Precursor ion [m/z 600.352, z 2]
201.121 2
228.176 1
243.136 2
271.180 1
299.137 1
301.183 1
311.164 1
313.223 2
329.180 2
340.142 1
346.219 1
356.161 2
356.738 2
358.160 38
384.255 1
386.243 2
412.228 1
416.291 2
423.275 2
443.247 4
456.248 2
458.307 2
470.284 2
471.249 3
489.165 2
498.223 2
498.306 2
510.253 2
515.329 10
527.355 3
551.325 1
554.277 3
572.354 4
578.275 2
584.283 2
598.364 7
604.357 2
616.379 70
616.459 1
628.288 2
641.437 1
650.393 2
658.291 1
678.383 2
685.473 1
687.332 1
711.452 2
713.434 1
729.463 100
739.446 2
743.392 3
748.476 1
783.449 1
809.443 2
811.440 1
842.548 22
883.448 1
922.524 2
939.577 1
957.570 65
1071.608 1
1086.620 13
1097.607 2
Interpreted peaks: {"458.307": "y4", "515.329": "y5 +G", "616.379": "y6 +T", "729.463": "y7 +L", "842.548": "y8 +I", "957.570": "y9 +D", "1086.620": "y10 +E", "243.136": "b2 +LE", "358.160": "b3 +D", "471.249": "b4 +I", "271.180": "y2-NH3", "498.306": "y5-NH3", "598.364": "y6-H2O", "711.452": "y7-H2O", "939.577": "y9-H2O", "470.284": "y9-H2O^2", "329.180": "internal TGLG"}
Best candidate: LEDILTGLGLR - near certain
Calculated mass: 1198.6921 Da
Share of listed intensity explained: 81%
Bonds covered: 7 of 10
Residues the ladder does not order: L8-R11

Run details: Sample organism: Mus musculus. Experimental condition: material: sperm from caudal epididymis; time: 8 weeks old; multiplexed genotypes: Tmem232 knockout and wild type. The digest was prepared with trypsin. What were the spectra measured on? timsTOF Pro. Multiply charged fragments may be listed at their singly charged m/z, since the data were charge-deconvoluted.